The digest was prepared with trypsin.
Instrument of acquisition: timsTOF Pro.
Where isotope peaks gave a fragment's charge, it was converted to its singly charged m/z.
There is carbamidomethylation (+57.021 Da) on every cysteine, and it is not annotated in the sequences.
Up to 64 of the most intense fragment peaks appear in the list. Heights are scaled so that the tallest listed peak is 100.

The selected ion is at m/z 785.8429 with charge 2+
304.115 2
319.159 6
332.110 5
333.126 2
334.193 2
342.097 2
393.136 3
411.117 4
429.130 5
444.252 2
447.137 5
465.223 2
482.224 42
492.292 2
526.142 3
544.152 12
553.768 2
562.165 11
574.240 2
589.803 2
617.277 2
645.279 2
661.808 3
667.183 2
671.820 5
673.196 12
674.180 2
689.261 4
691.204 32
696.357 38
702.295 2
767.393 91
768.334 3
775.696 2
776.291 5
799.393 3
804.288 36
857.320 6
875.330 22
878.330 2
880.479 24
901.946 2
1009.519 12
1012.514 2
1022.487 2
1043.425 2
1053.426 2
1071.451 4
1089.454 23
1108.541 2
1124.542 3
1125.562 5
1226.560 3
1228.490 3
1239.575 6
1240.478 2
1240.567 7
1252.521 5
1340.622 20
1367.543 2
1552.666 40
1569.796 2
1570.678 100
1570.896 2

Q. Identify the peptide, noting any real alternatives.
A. DDTDDEIAK(hib)YDGK
Chance of being right: 90%

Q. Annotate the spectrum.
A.
304.12	a3
319.16	y3
332.11	b3
429.13	b4-H2O
447.14	b4
482.22	y4
544.15	b5-H2O
553.77	y9-H2O(2+)
562.17	b5
661.81	y11-H2O(2+)
673.20	b6-H2O
691.20	b6
696.36	y5
767.39	y6
776.29	a7
804.29	b7
857.32	b8-H2O
875.33	b8
880.48	y7
1009.52	y8
1071.45	b9-H2O
1089.45	b9
1124.54	y9
1239.58	y10
1240.57	y10+i
1252.52	b10
1340.62	y11
1367.54	b11
1570.68	parent

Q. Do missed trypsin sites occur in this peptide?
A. No missed cleavages.

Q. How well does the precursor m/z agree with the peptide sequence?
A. Calculation gives m/z 785.8414, hence an error of +1.9 ppm.

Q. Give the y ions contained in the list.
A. y3, y4, y5, y6, y7, y8, y9, y10 and y11.